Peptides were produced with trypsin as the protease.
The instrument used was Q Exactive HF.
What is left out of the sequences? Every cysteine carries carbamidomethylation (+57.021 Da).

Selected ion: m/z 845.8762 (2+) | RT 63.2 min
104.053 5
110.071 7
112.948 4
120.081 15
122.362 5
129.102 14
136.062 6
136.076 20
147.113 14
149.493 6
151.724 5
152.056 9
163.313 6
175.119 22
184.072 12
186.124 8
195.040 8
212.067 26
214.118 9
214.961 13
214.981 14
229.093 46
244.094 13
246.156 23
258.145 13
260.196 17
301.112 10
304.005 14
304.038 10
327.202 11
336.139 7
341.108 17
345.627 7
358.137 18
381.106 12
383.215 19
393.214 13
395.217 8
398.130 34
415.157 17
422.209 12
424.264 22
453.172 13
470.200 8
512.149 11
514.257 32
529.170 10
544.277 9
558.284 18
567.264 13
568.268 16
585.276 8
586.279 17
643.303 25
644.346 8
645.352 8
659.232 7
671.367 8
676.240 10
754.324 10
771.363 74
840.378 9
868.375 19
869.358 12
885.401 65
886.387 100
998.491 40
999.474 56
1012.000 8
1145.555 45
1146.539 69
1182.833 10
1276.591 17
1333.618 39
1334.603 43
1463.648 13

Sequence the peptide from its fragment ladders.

The precursor at m/z 845.8762 with charge 2+ has a neutral mass of 1689.738 Da.

y-ion ladder, read starting at the C-terminus, from H2O plus a proton (19.018):
y1 175.119: +156.101 = R
y2 246.156: +71.037 = A
y3 383.215: +137.059 = H
y4 514.257: +131.042 = M
y5 643.303: +129.046 = E
y6 771.363: +128.060 = Q
y7 885.401: +114.038 = N
y8 998.491: +113.090 = L/I
y9 1145.555: +147.064 = F
y10 1276.591: +131.036 = M
y11 1333.618: +57.027 = G
Intact peptide (MH+) less the final y ion: 357.13 = an open gap

Series: b; read from: N-terminus; start: a proton (1.007):
b2 229.093: +228.086 = possibly M + P, or N + N (order not shown)
b3 358.137: +129.044 = E
b4 415.157: +57.020 = G

Putting the steps together: <gap 228.086>EGMFLNQEMHAR. This is not a full sequence. Each L may be isoleucine.

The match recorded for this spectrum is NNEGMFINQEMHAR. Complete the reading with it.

NN weighs 228.086, for the gap of 228.086.
Its calculated mass is 1689.735 Da, and the precursor gives 1689.738.

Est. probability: 0.99
Interpreted peaks: 175.119 -> y1, 246.156 -> y2, 383.215 -> y3, 514.257 -> y4, 643.303 -> y5, 771.363 -> y6, 885.401 -> y7, 998.491 -> y8, 1145.555 -> y9, 1276.591 -> y10, 1333.618 -> y11, 229.093 -> b2, 358.137 -> b3, 415.157 -> b4, 868.375 -> y7-NH3, 212.067 -> b2-NH3, 341.108 -> b3-NH3, 398.130 -> b4-NH3, 529.170 -> b5-NH3, 676.240 -> b6-NH3, 244.094 -> int(NE), 301.112 -> int(NEG), 336.139 -> int(GMF), 104.053 -> imm M, 110.071 -> imm H, 120.081 -> imm F